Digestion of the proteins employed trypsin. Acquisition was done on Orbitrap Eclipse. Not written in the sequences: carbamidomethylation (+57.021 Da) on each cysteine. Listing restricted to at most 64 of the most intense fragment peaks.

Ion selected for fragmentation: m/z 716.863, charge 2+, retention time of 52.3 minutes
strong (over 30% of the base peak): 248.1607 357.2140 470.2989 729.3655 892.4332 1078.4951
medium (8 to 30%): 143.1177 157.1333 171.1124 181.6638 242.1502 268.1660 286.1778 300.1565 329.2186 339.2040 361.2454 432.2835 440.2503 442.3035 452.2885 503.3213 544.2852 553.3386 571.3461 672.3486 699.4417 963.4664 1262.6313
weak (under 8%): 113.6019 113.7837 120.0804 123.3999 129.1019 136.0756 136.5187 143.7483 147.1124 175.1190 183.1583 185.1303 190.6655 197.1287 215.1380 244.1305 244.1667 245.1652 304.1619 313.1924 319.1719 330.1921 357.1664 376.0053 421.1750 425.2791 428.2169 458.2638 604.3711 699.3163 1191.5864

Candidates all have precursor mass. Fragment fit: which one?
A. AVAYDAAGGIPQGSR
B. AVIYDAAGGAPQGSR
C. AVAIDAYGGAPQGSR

Answer: C, AVAIDAYGGAPQGSR.

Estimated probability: 0.99
Peak labels: imm(Y) (136.08), a2 (143.12), b2 (171.11), y1 (175.12), b3 (242.15), internal AID (300.16), y3 (319.17), y5 (544.29), y7 (672.35), y8 (729.37), y9 (892.43), y10 (963.47), y11 (1078.50), y12 (1191.59), y13 (1262.63)